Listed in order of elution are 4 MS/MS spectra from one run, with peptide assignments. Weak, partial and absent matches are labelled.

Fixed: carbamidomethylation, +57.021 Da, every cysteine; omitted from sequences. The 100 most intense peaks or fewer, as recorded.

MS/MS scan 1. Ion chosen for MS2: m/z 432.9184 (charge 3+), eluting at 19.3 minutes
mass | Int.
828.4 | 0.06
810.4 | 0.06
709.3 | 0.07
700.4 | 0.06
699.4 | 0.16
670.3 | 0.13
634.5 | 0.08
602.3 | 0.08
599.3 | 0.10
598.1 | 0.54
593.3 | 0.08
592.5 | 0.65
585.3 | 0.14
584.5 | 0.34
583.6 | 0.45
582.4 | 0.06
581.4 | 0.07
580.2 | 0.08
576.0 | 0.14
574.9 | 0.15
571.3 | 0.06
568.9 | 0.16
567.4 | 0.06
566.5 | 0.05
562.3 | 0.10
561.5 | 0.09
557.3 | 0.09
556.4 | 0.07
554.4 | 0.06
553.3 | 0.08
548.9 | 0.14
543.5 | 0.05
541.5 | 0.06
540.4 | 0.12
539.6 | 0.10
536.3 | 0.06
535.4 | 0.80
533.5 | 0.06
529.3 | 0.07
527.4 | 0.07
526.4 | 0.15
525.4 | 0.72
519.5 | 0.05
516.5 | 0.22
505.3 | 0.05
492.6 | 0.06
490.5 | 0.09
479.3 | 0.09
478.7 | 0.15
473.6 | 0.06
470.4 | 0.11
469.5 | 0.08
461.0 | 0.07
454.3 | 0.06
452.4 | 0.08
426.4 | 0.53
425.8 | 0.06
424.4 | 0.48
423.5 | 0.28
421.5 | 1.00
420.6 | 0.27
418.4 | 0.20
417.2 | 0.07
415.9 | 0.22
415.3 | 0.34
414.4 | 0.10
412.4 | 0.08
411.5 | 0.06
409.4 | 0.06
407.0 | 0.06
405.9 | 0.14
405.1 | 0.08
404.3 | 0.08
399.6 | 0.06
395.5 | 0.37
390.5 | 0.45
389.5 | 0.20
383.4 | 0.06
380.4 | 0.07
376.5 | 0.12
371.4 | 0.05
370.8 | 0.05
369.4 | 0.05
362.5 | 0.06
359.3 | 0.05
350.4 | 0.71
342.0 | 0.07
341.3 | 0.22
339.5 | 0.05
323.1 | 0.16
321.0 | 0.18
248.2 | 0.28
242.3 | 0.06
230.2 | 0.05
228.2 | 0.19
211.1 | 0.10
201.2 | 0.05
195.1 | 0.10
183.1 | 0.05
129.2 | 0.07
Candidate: none found

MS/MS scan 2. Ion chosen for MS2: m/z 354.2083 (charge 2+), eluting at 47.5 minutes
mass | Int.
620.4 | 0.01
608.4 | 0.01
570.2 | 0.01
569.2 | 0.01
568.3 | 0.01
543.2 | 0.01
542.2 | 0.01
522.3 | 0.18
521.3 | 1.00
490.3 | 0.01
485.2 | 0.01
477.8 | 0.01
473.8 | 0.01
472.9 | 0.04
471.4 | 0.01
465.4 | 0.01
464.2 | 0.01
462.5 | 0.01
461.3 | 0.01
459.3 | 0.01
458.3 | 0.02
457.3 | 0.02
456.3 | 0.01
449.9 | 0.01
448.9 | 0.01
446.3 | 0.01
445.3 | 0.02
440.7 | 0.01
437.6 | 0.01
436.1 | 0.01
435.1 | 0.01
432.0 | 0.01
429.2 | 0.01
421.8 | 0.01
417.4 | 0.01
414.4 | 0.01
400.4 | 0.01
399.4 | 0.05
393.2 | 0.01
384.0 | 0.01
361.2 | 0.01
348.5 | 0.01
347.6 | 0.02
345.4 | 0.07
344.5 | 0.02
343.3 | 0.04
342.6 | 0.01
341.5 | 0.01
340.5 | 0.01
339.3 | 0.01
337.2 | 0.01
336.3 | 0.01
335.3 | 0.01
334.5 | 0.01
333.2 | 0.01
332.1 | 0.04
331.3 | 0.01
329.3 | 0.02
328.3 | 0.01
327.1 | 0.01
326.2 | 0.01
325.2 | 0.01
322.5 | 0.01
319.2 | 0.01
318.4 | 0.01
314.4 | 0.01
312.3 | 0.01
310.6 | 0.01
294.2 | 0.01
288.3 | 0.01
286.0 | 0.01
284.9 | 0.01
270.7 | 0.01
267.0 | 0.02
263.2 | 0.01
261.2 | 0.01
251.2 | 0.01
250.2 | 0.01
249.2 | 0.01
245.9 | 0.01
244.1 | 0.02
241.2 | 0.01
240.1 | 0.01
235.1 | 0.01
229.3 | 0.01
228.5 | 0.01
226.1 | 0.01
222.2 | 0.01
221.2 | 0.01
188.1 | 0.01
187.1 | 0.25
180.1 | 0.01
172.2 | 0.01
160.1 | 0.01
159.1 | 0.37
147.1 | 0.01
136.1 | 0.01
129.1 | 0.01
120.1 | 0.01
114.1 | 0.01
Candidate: not identified

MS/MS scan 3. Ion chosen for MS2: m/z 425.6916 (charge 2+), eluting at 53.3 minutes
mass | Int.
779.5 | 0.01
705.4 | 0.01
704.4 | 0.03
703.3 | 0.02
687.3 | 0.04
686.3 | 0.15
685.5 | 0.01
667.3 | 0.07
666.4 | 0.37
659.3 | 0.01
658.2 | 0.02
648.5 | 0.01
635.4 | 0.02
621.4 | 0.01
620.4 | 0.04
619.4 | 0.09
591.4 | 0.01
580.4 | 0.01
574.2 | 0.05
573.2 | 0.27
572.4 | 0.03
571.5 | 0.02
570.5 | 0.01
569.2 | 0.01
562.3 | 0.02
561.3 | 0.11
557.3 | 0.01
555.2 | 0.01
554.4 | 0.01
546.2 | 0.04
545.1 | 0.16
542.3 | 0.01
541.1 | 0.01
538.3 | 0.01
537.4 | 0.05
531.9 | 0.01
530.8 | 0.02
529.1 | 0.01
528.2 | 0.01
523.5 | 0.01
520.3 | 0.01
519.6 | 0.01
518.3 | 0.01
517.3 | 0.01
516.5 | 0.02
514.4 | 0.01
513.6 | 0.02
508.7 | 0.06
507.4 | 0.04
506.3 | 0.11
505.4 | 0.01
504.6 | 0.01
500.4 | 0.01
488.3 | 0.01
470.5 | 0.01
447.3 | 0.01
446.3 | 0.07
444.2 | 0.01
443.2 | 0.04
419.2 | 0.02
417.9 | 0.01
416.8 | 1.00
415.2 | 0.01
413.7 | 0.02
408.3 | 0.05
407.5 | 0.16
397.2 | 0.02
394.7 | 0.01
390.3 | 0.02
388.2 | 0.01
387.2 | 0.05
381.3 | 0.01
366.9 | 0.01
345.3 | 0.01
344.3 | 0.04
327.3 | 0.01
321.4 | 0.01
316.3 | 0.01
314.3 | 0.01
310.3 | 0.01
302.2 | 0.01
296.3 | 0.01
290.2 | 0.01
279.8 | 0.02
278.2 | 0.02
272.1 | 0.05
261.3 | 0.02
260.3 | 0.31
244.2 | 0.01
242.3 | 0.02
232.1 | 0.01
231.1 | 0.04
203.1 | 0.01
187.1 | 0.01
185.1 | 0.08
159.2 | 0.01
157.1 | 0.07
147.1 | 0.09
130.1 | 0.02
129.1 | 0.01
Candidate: SPSDWMK [tentative, 55%]
Interpreted peaks:
147.1 y_1 +K
666.4 y_5
185.1 b_2 +SP
272.1 b_3 +S
387.2 b_4 +D
573.2 b_5 +W
704.4 b_6 +M
260.3 y_2-H2O
446.3 y_3-H2O
561.3 y_4-H2O
686.3 b_6-H2O
157.1 a_2
416.8 precursor-H2O++
388.2 b_4 isotope
574.2 b_5 isotope
667.3 y_5 isotope
687.3 b_6-H2O isotope
705.4 b_6 isotope

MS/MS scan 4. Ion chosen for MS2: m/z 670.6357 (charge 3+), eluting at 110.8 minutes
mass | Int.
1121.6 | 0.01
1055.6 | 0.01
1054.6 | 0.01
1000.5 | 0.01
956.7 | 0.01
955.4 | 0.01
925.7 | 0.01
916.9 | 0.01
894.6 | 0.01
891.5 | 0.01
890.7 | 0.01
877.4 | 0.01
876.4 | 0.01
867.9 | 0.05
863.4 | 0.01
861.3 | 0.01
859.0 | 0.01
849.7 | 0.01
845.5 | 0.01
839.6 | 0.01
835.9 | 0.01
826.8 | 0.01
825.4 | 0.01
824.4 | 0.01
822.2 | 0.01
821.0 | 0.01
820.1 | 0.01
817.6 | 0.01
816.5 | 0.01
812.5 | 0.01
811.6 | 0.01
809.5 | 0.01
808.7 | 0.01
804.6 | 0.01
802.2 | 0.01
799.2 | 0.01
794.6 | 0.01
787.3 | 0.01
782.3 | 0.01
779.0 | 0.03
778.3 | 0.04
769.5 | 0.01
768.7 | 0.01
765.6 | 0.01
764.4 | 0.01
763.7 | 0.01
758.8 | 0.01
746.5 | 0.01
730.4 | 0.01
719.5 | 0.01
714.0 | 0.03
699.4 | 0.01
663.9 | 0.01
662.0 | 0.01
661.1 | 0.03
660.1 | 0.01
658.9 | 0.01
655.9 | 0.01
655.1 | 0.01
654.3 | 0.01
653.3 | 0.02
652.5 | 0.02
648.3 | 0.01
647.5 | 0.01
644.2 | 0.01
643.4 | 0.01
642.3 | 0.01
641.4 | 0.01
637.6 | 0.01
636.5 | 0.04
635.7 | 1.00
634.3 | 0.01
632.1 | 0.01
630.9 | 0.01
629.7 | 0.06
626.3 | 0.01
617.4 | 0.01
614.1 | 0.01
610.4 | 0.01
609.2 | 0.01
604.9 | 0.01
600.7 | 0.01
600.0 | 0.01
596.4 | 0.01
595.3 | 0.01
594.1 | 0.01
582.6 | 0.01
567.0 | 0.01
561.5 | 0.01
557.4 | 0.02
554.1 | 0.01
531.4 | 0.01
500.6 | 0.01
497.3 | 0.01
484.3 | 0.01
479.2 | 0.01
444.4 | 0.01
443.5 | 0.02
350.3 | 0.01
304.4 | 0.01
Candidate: no reliable match

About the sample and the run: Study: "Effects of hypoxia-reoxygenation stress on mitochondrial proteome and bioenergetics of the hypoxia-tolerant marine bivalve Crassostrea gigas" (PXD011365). Biological source: Magallana gigas. Recorded for this sample: material: gill mitochondria; extract: phosphoprotein-enriched mitochondrial proteins. Enzyme: trypsin. Method used for fragmentation: CID. Fragments were measured at unit resolution, so match them within 0.5 m/z.